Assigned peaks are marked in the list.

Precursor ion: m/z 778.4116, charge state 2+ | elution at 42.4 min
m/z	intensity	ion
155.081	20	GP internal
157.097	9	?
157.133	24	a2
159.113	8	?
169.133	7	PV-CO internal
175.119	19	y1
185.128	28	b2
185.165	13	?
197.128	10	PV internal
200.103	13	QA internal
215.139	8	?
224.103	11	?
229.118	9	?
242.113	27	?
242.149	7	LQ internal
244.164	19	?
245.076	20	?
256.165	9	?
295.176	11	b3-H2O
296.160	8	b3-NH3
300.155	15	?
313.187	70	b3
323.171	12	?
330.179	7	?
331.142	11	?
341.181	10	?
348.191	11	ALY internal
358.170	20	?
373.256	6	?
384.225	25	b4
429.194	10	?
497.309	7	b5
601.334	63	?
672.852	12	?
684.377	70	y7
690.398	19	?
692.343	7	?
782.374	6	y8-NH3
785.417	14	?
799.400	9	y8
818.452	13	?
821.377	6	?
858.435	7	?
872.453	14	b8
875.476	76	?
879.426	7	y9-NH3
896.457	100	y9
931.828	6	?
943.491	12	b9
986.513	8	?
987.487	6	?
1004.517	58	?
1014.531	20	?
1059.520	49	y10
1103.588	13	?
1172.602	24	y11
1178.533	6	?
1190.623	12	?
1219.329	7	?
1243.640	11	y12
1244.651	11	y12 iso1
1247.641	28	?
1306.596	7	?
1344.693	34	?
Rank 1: ALQALYPDAGQGPVR - 0.99
Modifications: none
Elemental formula: C69H110N20O21
Calculated monoisotopic mass: 1554.8154 Da
Share of listed intensity explained: 47%
Protein's organism: Madurella mycetomatis
Residues whose order the peaks leave open: A1-L2, G10-V14

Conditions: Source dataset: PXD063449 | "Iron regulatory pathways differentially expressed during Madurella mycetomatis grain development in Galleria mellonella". Biological source: Madurella mycetomatis. Madurella mycetomatis grain formation was studied in a Galleria mellonella larval infection model by transcriptomics. Recorded for this sample: strain: MM55; material: mycelia; treatment: iron limitation; time: 7 days; medium: iron-deplete yeast nitrogen base with glucose and glutamine, pH 6.5; extract: SDS lysate, FASP tryptic digest. Digestion enzyme: trypsin. Recorded with HCD fragmentation (instrument: Q Exactive).